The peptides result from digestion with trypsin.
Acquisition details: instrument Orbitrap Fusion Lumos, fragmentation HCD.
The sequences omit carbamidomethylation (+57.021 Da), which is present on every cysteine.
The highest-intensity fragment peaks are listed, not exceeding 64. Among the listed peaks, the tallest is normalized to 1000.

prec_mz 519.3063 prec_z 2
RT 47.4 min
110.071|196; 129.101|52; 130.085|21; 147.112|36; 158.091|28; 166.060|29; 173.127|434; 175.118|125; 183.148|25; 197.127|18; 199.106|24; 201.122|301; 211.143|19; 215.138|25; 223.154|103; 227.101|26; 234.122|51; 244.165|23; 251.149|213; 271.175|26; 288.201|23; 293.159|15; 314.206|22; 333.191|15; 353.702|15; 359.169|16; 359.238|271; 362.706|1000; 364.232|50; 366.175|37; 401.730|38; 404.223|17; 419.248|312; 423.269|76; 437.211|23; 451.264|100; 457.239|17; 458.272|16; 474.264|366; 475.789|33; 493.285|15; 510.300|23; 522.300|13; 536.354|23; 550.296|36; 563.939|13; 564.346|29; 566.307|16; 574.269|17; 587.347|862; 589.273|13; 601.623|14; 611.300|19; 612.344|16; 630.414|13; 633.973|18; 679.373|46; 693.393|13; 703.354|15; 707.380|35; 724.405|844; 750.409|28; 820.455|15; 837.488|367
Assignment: SLLHLDALR
Conf.: very high, 99%
PTMs: none
Elemental formula: C46H80N14O13
Monoisotopic mass: 1036.6029 Da
Precursor mass error: -4.7 ppm
Backbone bonds with an ion: 8 of 8
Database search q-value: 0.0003
Precursor neutral mass: 1036.598 Da
Peak assignments:
Imm-H: 110.071
y(1)-17: 158.091
a(2): 173.127
y(1): 175.118
b(2): 201.122
int LH-28: 223.154
int LH: 251.149
y(2)-17: 271.175
y(2): 288.201
b(3): 314.206
y(6)-18^2: 353.702
y(3): 359.238
y(6)^2: 362.706
int LLH: 364.232
int HLD: 366.175
y(7)^2: 419.248
a(4): 423.269
int HLDA: 437.211
b(4): 451.264
y(4)-17: 457.239
y(4): 474.264
y(8)^2: 475.789
parent-18^2: 510.300
a(5): 536.354
b(5): 564.346
y(5): 587.347
b(6): 679.373
y(6)-17: 707.380
y(6): 724.405
b(7): 750.409
y(7)-17: 820.455
y(7): 837.488